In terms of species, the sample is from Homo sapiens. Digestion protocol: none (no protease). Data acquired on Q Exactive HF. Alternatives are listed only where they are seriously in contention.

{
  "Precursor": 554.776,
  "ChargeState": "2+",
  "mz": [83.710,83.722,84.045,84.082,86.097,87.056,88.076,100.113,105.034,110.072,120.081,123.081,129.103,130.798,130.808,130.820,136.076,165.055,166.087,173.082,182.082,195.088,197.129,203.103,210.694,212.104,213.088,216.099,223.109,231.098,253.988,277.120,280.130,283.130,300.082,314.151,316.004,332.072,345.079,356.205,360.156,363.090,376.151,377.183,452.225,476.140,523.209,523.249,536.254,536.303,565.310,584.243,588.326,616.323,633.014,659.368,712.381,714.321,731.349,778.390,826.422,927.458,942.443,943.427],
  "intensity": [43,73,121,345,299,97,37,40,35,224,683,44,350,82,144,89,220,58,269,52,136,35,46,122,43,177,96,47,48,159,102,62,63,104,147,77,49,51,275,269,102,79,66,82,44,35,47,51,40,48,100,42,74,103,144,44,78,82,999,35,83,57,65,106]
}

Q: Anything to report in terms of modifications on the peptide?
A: No, nothing to report.

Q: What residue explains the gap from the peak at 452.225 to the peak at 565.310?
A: The spacing of 113.085 matches leucine or isoleucine (L/I), whose residue mass is 113.084.

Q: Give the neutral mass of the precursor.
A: Subtract 1.00728 from the m/z and multiply the result by 2: 1107.537 Da.

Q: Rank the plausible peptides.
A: KGHEIFNTY
Confidence in the match: very high, 99%

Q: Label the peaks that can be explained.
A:
120.081,F immonium
84.082,K-NH3 immonium
86.097,L/I immonium
110.072,H immonium
136.076,Y immonium
182.082,y1
84.045,E-H2O immonium
283.130,y2
565.310,b5
87.056,N immonium
826.422,b7
712.381,b6
927.458,b8
452.225,b4

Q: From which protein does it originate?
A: N-lysine methyltransferase SETD6 (SETD6, Q8TBK2), residues 277 to 285.